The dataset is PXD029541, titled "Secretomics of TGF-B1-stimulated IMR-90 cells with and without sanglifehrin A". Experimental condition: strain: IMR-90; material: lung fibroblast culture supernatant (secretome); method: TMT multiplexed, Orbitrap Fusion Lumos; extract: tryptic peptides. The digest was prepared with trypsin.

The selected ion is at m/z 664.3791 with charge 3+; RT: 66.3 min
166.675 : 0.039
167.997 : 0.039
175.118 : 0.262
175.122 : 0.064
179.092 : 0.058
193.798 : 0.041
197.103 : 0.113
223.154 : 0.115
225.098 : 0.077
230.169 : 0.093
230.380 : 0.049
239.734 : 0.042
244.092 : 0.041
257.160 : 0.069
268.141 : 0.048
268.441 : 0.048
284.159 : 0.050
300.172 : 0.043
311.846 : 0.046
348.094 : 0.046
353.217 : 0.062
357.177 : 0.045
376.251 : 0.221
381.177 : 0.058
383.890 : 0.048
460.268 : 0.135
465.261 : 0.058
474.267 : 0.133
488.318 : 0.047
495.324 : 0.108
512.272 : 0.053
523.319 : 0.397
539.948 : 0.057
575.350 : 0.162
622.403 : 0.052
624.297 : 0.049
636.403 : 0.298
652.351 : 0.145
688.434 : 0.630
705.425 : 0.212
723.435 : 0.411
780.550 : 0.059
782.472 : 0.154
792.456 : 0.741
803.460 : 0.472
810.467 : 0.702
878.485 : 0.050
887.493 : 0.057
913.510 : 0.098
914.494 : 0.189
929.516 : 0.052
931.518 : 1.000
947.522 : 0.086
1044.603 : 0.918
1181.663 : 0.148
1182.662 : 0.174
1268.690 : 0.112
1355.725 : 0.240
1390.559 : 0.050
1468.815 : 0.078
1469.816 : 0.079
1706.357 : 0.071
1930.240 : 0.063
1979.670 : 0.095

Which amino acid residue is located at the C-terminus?
R = arginine.

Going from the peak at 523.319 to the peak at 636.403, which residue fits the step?
Observed 113.084, residue mass 113.084, matched to leucine or isoleucine (L/I).

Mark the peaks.
y1 +R at 175.118, y4 +TIV at 488.318, y5 +S at 575.350, y6 +L at 688.434, y7 +D at 803.460, y8 +Q at 931.518, y9 +L at 1044.603, y10 +H at 1181.663, y11 +S at 1268.690, y12 +S at 1355.725, y13 +L at 1468.815, b1 +[TMTpro]-A at 376.251, b2 +F at 523.319, b3 +L at 636.403, b4 +S at 723.435, b5 +S at 810.467, b6 +H at 947.522, b6(2+) at 474.267, b9(2+) +LQD at 652.351, y2-17 at 257.160, y8-18 at 913.510, y8-17 at 914.494, b4-18 at 705.425, b5-18 at 792.456, b6-18 at 929.516, b6-18(2+) at 465.261, a2 at 495.324, a5 at 782.472, int. SH-28 at 197.103, int. SH at 225.098, int. QD at 244.092, int. LQD at 357.177, y10 13C at 1182.662, y13 13C at 1469.816

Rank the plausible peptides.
{"[TMTpro]-AFLSSHLQDLSTIVR": "very strong"}

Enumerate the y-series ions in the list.
y1, y4, y5, y6, y7, y8, y9, y10, y11, y12 and y13.